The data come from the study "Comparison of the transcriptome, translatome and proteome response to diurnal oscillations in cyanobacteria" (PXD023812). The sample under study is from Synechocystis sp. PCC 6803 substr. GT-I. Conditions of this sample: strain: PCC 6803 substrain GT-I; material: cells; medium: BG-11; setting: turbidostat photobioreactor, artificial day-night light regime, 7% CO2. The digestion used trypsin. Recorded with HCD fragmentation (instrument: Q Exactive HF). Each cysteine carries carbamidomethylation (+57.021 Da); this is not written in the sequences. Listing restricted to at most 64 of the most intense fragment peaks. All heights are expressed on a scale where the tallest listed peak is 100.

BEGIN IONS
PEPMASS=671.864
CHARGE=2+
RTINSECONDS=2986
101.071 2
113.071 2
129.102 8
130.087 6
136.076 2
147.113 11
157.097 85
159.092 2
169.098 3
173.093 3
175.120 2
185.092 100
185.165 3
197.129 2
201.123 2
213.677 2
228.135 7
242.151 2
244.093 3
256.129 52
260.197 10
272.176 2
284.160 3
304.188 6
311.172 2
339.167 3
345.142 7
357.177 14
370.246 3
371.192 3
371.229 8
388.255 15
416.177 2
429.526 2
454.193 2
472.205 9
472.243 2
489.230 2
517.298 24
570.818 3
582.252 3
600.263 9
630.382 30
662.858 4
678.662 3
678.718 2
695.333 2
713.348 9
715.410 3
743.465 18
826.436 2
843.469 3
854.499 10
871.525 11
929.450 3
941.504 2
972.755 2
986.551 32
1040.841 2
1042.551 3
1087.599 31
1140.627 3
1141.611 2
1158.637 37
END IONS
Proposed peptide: [Delta:H(2)C(2)]-SAATDQILEQLK (likely, 75%)
Observed mass: 1341.713 Da
Ions assigned:
Q immonium 101.071
y1-H2O+ 129.102
y1-NH3+ 130.087
y1+ 147.113
a2+ 157.097
internal-AT 173.093
b2+ 185.092
a3+ 228.135
internal-QI 242.151
internal-DQ 244.093
b3+ 256.129
y2+ 260.197
b4-H2O+ 339.167
internal-TDQ 345.142
b4+ 357.177
y3-H2O+ 370.246
internal-LEQ 371.192
y3-NH3+ 371.229
y3+ 388.255
internal-ATDQ 416.177
b5-H2O+ 454.193
b5+ 472.205
y4+ 517.298
y10-H2O++ 570.818
b6-H2O+ 582.252
b6+ 600.263
y5+ 630.382
p-H2O++ 662.858
b7-H2O+ 695.333
b7+ 713.348
y6+ 743.465
b8+ 826.436
y7-NH3+ 854.499
y7+ 871.525
y8+ 986.551
y9+ 1087.599
y10-H2O+ 1140.627
y10-NH3+ 1141.611
y10+ 1158.637